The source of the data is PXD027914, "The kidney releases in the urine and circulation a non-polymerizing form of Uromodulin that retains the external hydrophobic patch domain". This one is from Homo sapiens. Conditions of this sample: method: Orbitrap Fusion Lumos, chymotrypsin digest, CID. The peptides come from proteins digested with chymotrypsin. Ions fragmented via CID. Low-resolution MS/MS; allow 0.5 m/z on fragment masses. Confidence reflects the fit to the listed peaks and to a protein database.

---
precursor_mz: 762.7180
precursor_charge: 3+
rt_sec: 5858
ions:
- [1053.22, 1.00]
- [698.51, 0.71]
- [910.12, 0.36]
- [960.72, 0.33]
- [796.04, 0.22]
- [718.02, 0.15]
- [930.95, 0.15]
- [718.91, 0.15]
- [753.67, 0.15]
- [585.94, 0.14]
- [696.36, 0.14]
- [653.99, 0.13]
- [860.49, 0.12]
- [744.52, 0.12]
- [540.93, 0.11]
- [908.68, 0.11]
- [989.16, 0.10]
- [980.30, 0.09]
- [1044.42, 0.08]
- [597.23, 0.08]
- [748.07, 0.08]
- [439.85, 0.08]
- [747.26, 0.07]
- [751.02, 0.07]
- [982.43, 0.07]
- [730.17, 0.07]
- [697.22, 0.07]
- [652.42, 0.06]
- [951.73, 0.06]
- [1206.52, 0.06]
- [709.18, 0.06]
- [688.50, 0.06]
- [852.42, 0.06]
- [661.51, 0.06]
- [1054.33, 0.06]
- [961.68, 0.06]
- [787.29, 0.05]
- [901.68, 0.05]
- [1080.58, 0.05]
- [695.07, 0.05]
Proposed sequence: RQGPVNLLSDPEQGVEVTGQY
Match confidence: very strong
Chemical formula: C98H156N28O35
Calculated mass: 2285.1288 Da
Precursor error: +1.5 ppm
Intensity explained: 56%
Backbone bonds with an ion: 10 of 20
From protein: Inter-alpha-trypsin inhibitor heavy chain H4 (ITIH4, Q14624)
Residues: 753-773
Residues whose order the peaks leave open: R1-N6, S9-D10, P11-E12, G14-V15, E16-V17
Annotated peaks: 696.36 y(6) | 852.42 y(8) | 1206.52 y(11) | 652.42 b(6) | 439.85 b(8)^2+ | 1080.58 b(10) | 540.93 b(10)^2+ | 653.99 b(12)^2+ | 718.02 b(13)^2+ | 796.04 b(15)^2+ | 910.12 b(17)^2+ | 960.72 b(18)^2+ | 989.16 b(19)^2+ | 1053.22 b(20)^2+ | 860.49 b(16)^2+ or b(8)-H2O | 980.30 y(9) or b(19)-H2O^2+ | 1044.42 b(20)-H2O^2+ or b(20)-NH3^2+ | 697.22 y(6) iso1